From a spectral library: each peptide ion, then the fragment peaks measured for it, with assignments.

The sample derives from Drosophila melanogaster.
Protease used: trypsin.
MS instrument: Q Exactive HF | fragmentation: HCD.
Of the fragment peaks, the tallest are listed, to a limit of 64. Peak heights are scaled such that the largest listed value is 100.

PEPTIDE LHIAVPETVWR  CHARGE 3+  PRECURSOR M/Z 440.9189
104.053 19
110.072 51 immonium H
120.081 99
129.102 29
130.065 11
130.086 13
132.081 9
136.076 9
147.113 20
158.093 8 y1-NH3
159.092 25 immonium W
166.063 10
166.086 58
170.060 13
171.149 45
173.129 12
175.119 33 y1
177.102 85
185.129 8
185.165 15
187.087 12
191.118 11
197.129 9
199.144 23
205.097 100
223.156 10 a2
227.103 10
234.124 13
237.123 59
241.133 18
251.047 57
251.150 55 b2
258.160 29
260.139 10
262.139 17
276.134 25
284.138 8
286.155 10
294.181 10
322.189 11 int(HIA)
344.170 9 y2-NH3
350.182 12
352.197 11
361.198 21 y2
364.234 28 b3
369.224 21
372.187 9
373.171 17
385.204 12 y6-H2O(2+)
421.254 10 int(HIAV)
435.272 31 b4
460.265 13 y3
482.309 11
490.303 21
506.349 8
534.340 28 b5
537.267 17
561.315 35 y4
593.305 8
595.393 43
629.351 11
672.342 16 y5-H2O
690.354 11 y5
694.460 10
Probability: 99%

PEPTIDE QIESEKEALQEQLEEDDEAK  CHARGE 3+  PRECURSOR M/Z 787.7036
101.071 58 a1
102.055 53 immonium E
119.082 39
129.066 42
129.102 58 y1-H2O
130.086 19 y1-NH3
147.113 34 y1
175.119 19
185.129 15 int(AL)
195.076 27
196.145 44
197.129 78
199.071 15
201.087 17 int(EA)
212.103 14
213.087 12
214.155 99 a2
215.139 18 int(IE-CO)
218.150 48 y2
224.140 24 b2-H2O
225.123 29 b2-NH3
230.114 100
240.098 26 int(QE-H2O)
240.134 12
241.082 29
242.150 35 b2
243.133 18 int(IE)
258.109 39 int(QE)
329.182 30 y3-H2O
342.130 13
347.192 23 y3
353.183 24 b3-H2O
354.165 23 b3-NH3
359.156 84
369.140 18
371.192 22 b3
462.219 33 y4
471.137 13
569.255 23 b5-H2O
577.246 34 y5
676.346 16
698.347 14
706.288 50 y6
805.388 28
808.387 12
809.375 14
817.320 23 y7-H2O
827.383 18 b7-NH3
835.332 81 y7
897.433 16 b8-H2O
898.418 46 b8-NH3
915.440 20 b8
916.426 18
933.446 66
948.416 70 y8
1011.509 18
1032.513 60
1059.450 29 y9-NH3
1076.473 19 y9
1103.552 98
1205.516 33 y10
1216.637 39
1316.552 15 y11-NH3
1345.679 49
Probability: 99%

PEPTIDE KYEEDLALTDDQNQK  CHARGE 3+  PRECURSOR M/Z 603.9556
101.071 9 immonium Q
101.108 6 a1
129.102 47 y1-H2O
130.086 10 y1-NH3
136.076 10 immonium Y
142.123 5
147.113 14 y1
155.119 8
157.134 10 int(LA-CO)
170.092 11
171.077 7
185.128 6 int(LA)
187.144 8 int(LT-CO)
189.087 6 int(TD-CO)
215.138 11 int(LT)
217.082 13 int(TD)
226.082 7
240.134 7
243.108 11 int(QN)
244.093 9 int(DQ)
247.144 7
257.161 9 y2-H2O
258.145 21 y2-NH3
264.171 7 a2
275.171 8 y2
292.164 7 b2
293.114 10 int(YE)
300.156 6 int(DLA)
303.178 7
349.135 7
355.160 13
356.108 10 int(EED-H2O)
372.189 11 y3-NH3
374.120 7 int(EED)
389.214 29 y3
421.209 11 b3
482.235 6
483.220 6
487.206 7 int(EEDL)
499.263 9 y4-H2O
500.247 26 y4-NH3
517.272 22 y4
537.175 8
550.252 11 b4
558.239 9
615.273 9 y5-NH3
619.270 6
632.301 44 y5
647.265 10 b5-H2O
665.278 59 b5
730.306 9 y6-NH3
736.312 5
747.326 67 y6
750.359 14
760.352 10 b6-H2O
761.345 6
778.361 48 b6
821.404 14 a7
831.372 21
848.375 79 y7
849.391 100 b7
858.366 8
943.449 10 y8-H2O
961.456 30 y8
Probability: 99%